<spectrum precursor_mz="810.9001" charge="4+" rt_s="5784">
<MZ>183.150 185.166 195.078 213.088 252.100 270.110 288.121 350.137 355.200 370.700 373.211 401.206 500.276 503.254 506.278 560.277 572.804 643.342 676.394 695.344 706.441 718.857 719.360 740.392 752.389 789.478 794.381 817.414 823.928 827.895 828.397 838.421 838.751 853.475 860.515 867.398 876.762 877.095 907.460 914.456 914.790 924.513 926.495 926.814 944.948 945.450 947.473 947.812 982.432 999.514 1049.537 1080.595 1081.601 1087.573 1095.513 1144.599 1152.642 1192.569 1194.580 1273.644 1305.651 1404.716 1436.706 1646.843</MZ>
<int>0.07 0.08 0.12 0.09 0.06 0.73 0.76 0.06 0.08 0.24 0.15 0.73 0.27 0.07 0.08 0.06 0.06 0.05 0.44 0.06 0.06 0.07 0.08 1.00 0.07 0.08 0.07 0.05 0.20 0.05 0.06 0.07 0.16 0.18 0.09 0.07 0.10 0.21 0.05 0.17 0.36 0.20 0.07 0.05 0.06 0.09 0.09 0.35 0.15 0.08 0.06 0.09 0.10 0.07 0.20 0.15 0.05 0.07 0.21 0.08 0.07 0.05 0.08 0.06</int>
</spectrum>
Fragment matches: y4 (506.28) | y5 +H (643.34) | y6 +P (740.39) | y6(2+) (370.70) | y7 +L (853.48) | y8 +A (924.51) | y9 +Y (1087.57) | y10 +G (1144.60) | y10(2+) (572.80) | y11 +E (1273.64) | y12 +Y (1436.71) | y12(2+) (718.86) | y14 +PI (1646.84) | y14(2+) (823.93) | y18(2+) (1049.54) | y23(3+) (838.42) | y24(3+) +D (876.76) | y25(3+) +L (914.46) | y26(3+) +V (947.47) | b3 +(fo)-TTG (288.12) | b4 +I (401.21) | b5 +V (500.28) | b23(2+) (1194.58) | y6-CH4SO (676.39) | y7-CH4SO (789.48) | y8-CH4SO (860.52) | y10-CH4SO (1080.60) | b2-H2O (213.09) | b3-H2O (270.11) | a4 (373.21) | int YEG (350.14) | int PIYE (503.25) | int PIYEG (560.28) | y12(2+) 13C (719.36) | y23(3+) 13C (838.75) | y24(3+) 13C (877.10) | y25(3+) 13C (914.79) | y10-CH4SO 13C (1081.60)
Shortlist:
* (fo)-TTGIVLDSGDGVTHNVPIYEGYALPHAIM(ox)R: good
PTMs: formylation on the N-terminus and oxidation on M29; Elemental formula: C143H222N38O46S; Mass error: -6.4 ppm; Bonds covered: 16 of 29; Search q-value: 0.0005; Measured neutral mass: 3239.571 Da

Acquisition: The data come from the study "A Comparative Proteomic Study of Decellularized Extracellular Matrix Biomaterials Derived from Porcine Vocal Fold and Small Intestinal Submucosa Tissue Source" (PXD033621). The specimen is from Sus scrofa. Recorded for this sample: material: vocal fold; treatment: decellularized. The enzyme used for digestion was trypsin. Instrument: Orbitrap Fusion.